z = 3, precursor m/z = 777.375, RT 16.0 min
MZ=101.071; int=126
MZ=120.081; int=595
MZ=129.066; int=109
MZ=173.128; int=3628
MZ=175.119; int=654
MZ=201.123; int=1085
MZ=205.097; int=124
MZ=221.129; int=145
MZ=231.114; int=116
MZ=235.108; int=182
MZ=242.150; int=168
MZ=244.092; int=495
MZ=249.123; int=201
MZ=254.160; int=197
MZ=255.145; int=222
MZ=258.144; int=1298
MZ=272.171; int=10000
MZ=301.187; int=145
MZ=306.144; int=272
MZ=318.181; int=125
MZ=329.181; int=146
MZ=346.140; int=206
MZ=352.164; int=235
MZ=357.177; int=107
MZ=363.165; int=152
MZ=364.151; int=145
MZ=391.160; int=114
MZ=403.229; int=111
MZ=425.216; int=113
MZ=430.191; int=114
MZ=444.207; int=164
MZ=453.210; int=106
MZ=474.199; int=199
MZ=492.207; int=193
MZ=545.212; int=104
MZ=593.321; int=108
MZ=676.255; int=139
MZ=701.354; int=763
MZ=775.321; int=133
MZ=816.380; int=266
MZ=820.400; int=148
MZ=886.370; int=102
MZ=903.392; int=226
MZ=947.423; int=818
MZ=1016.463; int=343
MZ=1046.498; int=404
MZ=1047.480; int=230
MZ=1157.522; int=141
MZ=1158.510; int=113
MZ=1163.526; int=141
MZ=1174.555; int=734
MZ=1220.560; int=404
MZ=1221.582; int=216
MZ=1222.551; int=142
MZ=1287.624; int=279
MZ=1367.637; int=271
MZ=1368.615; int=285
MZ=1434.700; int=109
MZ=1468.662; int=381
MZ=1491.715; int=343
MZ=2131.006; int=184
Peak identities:
- y1 +R, 175.119
- y2 +P, 272.171
- y6, 701.354
- y7 +D, 816.380
- y8 +M, 947.423
- y9 +V, 1046.498
- y10 +Q, 1174.555
- y11 +I, 1287.624
- y12 +F, 1434.700
- y13 +G, 1491.715
- b2 +SL, 201.123
- b3 +G, 258.144
- b4 +A, 329.181
- b5 +D, 444.207
- y2-H2O, 254.160
- y2-NH3, 255.145
- y10-NH3, 1157.522
- a2, 173.128
- a4, 301.187
- int GA, 129.066
- int FG, 205.097
- int FT-CO, 221.129
- int VM, 231.114
- int IQ, 242.150
- int GAD, 244.092
- int FT, 249.123
- int TFG, 306.144
- int GFI, 318.181
- int VMD, 346.140
- int FGF, 352.164
- int LGAD, 357.177
- int DFT, 364.151
- int GADF, 391.160
- int DGEK, 430.191
- int FTFG, 453.210
- int QVMD, 474.199
- immonium Q, 101.071
- immonium F, 120.081
Candidate: SLGADFTFGFIQVMDGEKDPR
ID confidence: high
Competing matches: -
Theoretical neutral mass: 2329.1049 Da | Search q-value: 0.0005 | Precursor neutral mass: 2329.103 Da

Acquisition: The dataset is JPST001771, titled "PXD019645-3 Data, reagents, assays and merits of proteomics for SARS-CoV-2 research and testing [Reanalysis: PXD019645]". Sample conditions: material: cells. Digested with trypsin. Instrument | Orbitrap Fusion Lumos.